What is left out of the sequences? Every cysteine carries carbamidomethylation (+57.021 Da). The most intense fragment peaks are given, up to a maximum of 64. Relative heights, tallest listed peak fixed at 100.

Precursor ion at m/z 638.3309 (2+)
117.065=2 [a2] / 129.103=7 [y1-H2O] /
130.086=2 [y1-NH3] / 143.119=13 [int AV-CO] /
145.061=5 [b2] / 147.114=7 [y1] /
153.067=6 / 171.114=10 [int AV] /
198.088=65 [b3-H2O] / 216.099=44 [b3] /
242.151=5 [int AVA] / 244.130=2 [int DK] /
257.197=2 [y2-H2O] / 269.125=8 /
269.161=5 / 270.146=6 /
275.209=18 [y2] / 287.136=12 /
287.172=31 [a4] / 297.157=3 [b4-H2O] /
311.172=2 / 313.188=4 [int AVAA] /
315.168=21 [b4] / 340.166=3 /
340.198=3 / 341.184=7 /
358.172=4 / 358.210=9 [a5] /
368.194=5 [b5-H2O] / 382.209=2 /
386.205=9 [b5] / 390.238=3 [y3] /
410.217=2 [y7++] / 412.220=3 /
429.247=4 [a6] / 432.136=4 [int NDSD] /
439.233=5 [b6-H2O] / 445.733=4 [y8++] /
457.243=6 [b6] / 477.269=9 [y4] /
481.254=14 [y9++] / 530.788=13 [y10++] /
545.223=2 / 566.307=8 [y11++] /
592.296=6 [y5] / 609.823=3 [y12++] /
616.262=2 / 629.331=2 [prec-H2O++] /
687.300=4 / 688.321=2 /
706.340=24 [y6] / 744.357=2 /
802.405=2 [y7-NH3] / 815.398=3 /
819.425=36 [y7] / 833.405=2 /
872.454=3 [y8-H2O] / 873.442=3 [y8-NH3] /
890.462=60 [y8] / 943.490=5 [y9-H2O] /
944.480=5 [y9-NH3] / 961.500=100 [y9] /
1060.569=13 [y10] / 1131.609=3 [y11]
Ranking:
#1 GSAVAALNDSDKK [99%]
Modified residues: none
Elemental formula: C52H90N16O21
Precursor error: +0.5 ppm
Matched intensity: 89%
Cleavages seen: 12 of 12
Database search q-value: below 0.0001
Neutral mass: 1274.647 Da

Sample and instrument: Digestion: trypsin. The peptides were measured on Q Exactive.